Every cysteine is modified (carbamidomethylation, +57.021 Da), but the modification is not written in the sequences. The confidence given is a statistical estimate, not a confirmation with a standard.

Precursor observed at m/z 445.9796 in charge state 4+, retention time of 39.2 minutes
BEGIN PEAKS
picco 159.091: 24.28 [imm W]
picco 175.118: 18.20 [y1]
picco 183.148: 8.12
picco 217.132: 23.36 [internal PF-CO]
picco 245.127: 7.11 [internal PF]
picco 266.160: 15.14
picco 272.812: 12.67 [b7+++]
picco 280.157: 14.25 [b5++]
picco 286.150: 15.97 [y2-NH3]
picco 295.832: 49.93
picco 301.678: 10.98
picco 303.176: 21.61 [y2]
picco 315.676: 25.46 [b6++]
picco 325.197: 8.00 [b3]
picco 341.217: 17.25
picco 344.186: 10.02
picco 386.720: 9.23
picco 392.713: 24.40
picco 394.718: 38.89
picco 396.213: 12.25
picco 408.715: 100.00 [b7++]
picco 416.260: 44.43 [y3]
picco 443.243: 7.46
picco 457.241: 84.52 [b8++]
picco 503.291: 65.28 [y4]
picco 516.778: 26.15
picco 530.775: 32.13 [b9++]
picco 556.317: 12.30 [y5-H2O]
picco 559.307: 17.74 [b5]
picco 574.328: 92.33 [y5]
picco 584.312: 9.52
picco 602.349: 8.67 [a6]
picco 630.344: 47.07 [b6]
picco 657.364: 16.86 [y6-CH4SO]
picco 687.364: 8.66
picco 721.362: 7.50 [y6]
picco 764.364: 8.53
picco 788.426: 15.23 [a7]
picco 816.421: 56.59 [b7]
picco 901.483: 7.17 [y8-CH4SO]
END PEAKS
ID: PARPHAWPFM(+15.99)ASLQR
Chance of being right: 0.99
Chemical formula: C81H121N25O19S
Calculated monoisotopic mass: 1779.8991 Da
Mass error: -5.5 ppm
Backbone bonds with an ion: 11 of 14
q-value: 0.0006
Order not fixed by the main ion series: P1-R3, P4-H5

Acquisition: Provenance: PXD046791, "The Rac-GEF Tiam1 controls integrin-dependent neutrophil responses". The sample is from Mus musculus. The study asks how the Rac-GEF Tiam1 controls neutrophil adhesion, migration and effector responses. Proteins binding nucleotide-free GST-Rac1-G15A were pulled down from fMLP-stimulated wild type and Tiam1 knockout mouse neutrophils and identified by mass spectrometry. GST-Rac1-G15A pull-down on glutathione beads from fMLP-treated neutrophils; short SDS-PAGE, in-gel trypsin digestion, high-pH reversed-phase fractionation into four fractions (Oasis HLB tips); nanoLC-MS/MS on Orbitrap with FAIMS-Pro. Sample details: material: neutrophils; treatment: fMLP; bait GST-Rac1-G15A; extract: GST-Rac1-G15A pull-down, high-pH reversed-phase fractions. The digest was prepared with trypsin. Measured on Orbitrap Fusion Lumos (HCD).